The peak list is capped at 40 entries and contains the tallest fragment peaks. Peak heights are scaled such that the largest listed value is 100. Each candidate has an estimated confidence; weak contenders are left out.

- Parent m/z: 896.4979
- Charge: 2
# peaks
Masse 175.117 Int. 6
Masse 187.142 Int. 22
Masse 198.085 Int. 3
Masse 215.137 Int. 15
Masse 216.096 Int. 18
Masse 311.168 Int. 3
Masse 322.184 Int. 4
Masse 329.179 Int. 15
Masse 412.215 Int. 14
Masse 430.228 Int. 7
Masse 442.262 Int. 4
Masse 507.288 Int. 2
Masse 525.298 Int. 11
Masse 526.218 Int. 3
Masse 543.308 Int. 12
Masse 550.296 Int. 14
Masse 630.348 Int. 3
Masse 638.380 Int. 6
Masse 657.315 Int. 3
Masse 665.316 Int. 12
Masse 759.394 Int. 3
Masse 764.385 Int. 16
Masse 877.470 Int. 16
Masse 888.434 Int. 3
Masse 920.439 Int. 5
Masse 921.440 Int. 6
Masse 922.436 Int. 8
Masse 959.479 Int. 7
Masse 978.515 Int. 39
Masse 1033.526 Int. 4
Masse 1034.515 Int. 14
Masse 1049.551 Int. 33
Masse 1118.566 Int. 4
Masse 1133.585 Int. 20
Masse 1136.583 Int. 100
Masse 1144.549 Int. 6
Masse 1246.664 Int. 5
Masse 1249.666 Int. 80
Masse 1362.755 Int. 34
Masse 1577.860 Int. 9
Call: TISQLLSATLVDEVFR, 0.99
Modified residues: none
Precursor mass error: +1.9 ppm
Matched intensity: 83%
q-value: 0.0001
Organism: Homo sapiens
Termini: one end was not made by the enzyme
Fragment ions:
y10	1136.58
y11	1249.67
y8	978.52
y12	1362.76
y9	1049.55
a2	187.14
internal-SQ	216.10
y7	877.47
y6	764.39
internal-ISQ	329.18
b2	215.14
b4-H2O	412.22
y4	550.30
y5	665.32
b5	543.31
b5-H2O	525.30
b4	430.23
y1	175.12
b6-H2O	638.38
internal-ISQL	442.26
y2	322.18
y10-H2O	1118.57
internal-ISQ-H2O	311.17
internal-SQ-H2O	198.09

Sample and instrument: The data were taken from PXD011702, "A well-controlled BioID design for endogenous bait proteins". Derived from Homo sapiens. Recorded for this sample: strain: HCT116; material: cells; treatment: doxorubicin and biotin; dose: doxorubicin 1 µM; biotin 50 µM; time: 24 h; medium: McCoy's 5A with dialyzed FBS; extract: streptavidin enrichment of biotinylated proteins. Protease used: trypsin. Mass spectrometer: Q Exactive. The software merged each recognised isotope cluster into one peak at charge 1.